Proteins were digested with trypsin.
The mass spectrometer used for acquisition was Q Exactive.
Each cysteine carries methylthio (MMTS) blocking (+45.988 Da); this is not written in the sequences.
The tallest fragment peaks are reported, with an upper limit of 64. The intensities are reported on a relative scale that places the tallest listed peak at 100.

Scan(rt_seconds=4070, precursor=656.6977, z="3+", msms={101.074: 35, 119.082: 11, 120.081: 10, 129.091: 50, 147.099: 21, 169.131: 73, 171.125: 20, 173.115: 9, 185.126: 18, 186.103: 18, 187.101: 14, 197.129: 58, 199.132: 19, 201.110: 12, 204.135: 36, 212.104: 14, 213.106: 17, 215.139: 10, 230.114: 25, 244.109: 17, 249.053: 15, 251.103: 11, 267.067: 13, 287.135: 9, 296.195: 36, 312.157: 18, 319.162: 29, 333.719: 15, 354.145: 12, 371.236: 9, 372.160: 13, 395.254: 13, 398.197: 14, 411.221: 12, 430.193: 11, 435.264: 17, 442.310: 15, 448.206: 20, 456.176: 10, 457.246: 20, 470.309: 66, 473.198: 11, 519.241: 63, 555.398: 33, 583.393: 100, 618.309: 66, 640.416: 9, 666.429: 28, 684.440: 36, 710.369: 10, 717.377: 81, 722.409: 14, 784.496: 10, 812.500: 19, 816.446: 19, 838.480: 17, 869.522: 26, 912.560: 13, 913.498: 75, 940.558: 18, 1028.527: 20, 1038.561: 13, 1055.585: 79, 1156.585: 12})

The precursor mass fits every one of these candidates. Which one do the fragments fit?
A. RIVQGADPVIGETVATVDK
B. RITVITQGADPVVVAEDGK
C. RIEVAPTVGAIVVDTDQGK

B, peptide RITVITQGADPVVVAEDGK.

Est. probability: 99%
Peak assignments: y2 = 204.135, y3 = 319.162, y4 = 448.206, y5 = 519.241, y6 = 618.309, y7 = 717.377, y8 = 816.446, y9 = 913.498, y10 = 1028.527, y12 = 1156.585, b3 = 371.236, b4 = 470.309, b5 = 583.393, b6 = 684.440, b7 = 812.500, b8 = 869.522, b8^2 = 435.264, b9 = 940.558, b10 = 1055.585, y4-H2O = 430.193, b6-H2O = 666.429, b6-H2O^2 = 333.719, b10-NH3 = 1038.561, a4 = 442.310, a5 = 555.398, a9 = 912.560, PV internal = 197.129, TQ-H2O internal = 212.104, IT internal = 215.139, TQ internal = 230.114, TQG internal = 287.135, PVV internal = 296.195, DPV internal = 312.157, DPVV internal = 411.221